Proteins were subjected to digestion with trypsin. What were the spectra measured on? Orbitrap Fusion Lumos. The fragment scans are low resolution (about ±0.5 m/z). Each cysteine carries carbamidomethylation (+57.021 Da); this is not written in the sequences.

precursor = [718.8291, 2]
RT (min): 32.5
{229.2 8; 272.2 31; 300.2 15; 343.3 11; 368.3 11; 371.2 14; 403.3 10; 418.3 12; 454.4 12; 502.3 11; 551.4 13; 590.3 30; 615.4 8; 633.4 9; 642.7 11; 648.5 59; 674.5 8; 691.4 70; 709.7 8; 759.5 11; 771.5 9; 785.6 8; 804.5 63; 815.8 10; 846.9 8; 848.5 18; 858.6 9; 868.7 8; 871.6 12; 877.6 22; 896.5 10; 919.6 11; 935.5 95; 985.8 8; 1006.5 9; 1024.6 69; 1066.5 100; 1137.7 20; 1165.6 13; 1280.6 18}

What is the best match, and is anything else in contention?
GVDVMMITGDNER
Assignment confidence: 0.99

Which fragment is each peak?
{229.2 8 [none]; 272.2 31 [b3]; 300.2 15 [none]; 343.3 11 [a4]; 368.3 11 [none]; 371.2 14 [b4]; 403.3 10 [none]; 418.3 12 [y3]; 454.4 12 [none]; 502.3 11 [b5]; 551.4 13 [none]; 590.3 30 [y5]; 615.4 8 [b6-H2O]; 633.4 9 [b6]; 642.7 11 [none]; 648.5 59 [none]; 674.5 8 [y6-NH3]; 691.4 70 [y6]; 709.7 8 [p-H2O++]; 759.5 11 [none]; 771.5 9 [none]; 785.6 8 [none]; 804.5 63 [y7]; 815.8 10 [none]; 846.9 8 [none]; 848.5 18 [none]; 858.6 9 [none]; 868.7 8 [none]; 871.6 12 [none]; 877.6 22 [none]; 896.5 10 [none]; 919.6 11 [none]; 935.5 95 [y8]; 985.8 8 [none]; 1006.5 9 [none]; 1024.6 69 [none]; 1066.5 100 [y9]; 1137.7 20 [none]; 1165.6 13 [y10]; 1280.6 18 [y11]}

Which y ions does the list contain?
y3, y5, y6, y7, y8, y9, y10 and y11.